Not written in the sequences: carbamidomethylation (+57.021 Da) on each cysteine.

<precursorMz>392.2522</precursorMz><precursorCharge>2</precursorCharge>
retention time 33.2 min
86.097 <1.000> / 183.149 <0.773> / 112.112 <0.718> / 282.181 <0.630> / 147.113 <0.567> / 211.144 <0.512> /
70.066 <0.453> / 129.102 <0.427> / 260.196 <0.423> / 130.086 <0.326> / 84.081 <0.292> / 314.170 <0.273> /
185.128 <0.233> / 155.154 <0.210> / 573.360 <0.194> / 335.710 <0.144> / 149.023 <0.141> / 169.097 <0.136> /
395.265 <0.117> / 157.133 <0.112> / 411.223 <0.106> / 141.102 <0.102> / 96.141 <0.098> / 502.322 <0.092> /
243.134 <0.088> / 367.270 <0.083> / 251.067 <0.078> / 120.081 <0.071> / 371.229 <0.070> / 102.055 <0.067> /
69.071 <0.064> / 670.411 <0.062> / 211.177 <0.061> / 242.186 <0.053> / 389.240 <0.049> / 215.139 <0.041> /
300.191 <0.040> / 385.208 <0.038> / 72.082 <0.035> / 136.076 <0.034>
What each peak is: nothing assigned
Candidate sequences: no confident match

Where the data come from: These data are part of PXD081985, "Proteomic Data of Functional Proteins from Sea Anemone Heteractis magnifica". Sample conditions: organism: Heteractis magnifica; material: tentacle tissue. The protease here was trypsin. For these measurements the instrument was Q Exactive and fragmentation was done by HCD.